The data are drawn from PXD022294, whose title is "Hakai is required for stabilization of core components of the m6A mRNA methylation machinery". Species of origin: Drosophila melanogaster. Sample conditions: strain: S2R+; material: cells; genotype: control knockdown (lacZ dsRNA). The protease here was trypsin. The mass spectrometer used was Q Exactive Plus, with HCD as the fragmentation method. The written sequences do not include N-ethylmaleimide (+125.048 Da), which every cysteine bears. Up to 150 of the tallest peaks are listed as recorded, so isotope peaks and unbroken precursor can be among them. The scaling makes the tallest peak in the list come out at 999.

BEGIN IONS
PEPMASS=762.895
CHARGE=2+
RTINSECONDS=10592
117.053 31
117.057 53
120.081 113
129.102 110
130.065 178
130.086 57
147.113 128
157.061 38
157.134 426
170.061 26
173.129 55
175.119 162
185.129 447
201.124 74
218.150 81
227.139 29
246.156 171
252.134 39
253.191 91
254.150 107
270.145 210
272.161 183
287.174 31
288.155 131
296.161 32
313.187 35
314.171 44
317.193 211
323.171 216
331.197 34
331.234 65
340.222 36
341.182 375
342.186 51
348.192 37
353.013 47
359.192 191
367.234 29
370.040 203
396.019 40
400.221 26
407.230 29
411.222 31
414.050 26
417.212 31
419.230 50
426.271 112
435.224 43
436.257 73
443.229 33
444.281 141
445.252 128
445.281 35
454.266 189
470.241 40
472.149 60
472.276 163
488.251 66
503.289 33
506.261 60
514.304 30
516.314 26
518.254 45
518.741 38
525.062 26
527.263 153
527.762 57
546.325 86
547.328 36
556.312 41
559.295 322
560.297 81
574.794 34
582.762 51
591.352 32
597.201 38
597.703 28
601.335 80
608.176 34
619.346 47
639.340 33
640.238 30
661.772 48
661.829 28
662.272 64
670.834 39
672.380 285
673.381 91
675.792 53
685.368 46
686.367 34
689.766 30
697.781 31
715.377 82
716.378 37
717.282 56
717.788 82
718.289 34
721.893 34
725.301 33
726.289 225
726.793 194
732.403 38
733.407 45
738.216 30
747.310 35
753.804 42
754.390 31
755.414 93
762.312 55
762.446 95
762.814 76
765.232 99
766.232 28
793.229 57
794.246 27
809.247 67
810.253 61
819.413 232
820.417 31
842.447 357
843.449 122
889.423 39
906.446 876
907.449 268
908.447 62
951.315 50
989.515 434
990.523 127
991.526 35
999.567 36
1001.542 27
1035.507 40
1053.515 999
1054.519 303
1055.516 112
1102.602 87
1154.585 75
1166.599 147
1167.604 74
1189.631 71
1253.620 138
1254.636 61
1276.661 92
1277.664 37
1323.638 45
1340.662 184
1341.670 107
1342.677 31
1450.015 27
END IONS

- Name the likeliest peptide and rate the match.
  ALSSLFSM(ox)LNQAAR (prob. 99%)

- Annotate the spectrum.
  120.081 F immonium
157.134 a(2)
173.129 LS-CO internal
175.119 y(1)
185.129 b(2)
201.124 LS internal
246.156 y(2)
254.150 b(3)-H2O
270.145 LSS-H2O internal
272.161 b(3)
288.155 LSS internal
317.193 y(3)
331.197 a(4)
341.182 b(4)-H2O
342.186 b(4)-H2O+i
348.192 SLF internal
359.192 b(4)
435.224 SSLF internal
444.281 a(5)
445.252 y(4)
445.281 a(5)+i
454.266 b(5)-H2O
472.276 b(5)
518.254 y(9)-H2O(2+)
527.263 y(9)(2+)
527.762 y(9)(2+)+i
559.295 y(5)
560.297 y(5)+i
574.794 y(10)-H2O(2+)
591.352 a(6)
601.335 b(6)-H2O
619.346 b(6)
661.829 y(12)-H2O(2+)
670.834 y(12)(2+)
672.380 y(6)
673.381 y(6)+i
755.414 y(7)-CH4SO
819.413 y(7)
820.417 y(7)+i
842.447 y(8)-CH4SO
843.449 y(8)-CH4SO+i
889.423 y(8)-NH3
906.446 y(8)
907.449 y(8)+i
908.447 y(8)+2i
989.515 y(9)-CH4SO
990.523 y(9)-CH4SO+i
991.526 y(9)-CH4SO+2i
1035.507 y(9)-H2O
1053.515 y(9)
1054.519 y(9)+i
1055.516 y(9)+2i
1102.602 y(10)-CH4SO
1166.599 y(10)
1167.604 y(10)+i
1189.631 y(11)-CH4SO
1253.620 y(11)
1276.661 y(12)-CH4SO
1277.664 y(12)-CH4SO+i
1323.638 y(12)-NH3
1340.662 y(12)
1341.670 y(12)+i
1342.677 y(12)+2i

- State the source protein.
  Dynein heavy chain, cytoplasmic (Dhc64C, P37276), residues 2439 to 2452.